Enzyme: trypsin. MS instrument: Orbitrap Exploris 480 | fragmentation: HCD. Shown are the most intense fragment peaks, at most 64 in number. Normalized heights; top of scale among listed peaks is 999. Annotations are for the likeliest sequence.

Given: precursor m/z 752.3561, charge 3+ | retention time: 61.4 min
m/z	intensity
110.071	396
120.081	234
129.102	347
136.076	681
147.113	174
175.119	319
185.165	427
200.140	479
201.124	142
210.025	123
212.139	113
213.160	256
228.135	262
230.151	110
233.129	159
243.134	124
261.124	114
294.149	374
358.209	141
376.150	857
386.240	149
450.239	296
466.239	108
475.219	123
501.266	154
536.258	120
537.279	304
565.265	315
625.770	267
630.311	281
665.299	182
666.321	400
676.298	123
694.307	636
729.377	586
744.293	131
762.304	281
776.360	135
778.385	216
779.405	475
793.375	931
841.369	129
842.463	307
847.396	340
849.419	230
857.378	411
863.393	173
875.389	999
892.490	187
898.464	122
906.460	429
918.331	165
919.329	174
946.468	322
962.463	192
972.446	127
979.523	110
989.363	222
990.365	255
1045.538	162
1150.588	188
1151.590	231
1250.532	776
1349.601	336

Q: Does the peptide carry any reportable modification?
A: Yes (oxidation on M19).

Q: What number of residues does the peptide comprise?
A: 20 residues.

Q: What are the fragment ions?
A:
147.113  y1 +K
294.149  y2 +M[Oxidation]
450.239  y4 +GV
565.265  y5 +D
694.307  y6 +E
793.375  y7 +V
906.460  y8 +I
762.304  b7
875.389  b8 +L
972.446  b9 +P
1250.532  b11 +YD
625.770  b11^2+
1349.601  b12 +V
129.102  y1-18
230.151  y2-64
386.240  y4-64
501.266  y5-64
630.311  y6-64
676.298  y6-18
729.377  y7-64
842.463  y8-64
744.293  b7-18
857.378  b8-18
847.396  a8
185.165  VI-28 internal
213.160  VI internal
233.129  PY-28 internal
261.124  PY internal
376.150  PYD internal
475.219  PYDV internal
110.071  H immonium
136.076  Y immonium

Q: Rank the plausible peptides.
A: YDSTHGTLPYDVIVEDGVM[Oxidation]K (0.99)

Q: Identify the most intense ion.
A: m/z 875.389, ion b8, the first 8 residues (YDSTHGTL), charge 1+.

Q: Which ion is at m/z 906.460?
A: At m/z 906.460 the ion is y8, which denotes the last 8 residues (IVEDGVMK), charge 1+.

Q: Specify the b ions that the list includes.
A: b7, b8, b9, b11 and b12.

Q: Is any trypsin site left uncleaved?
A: No missed cleavages.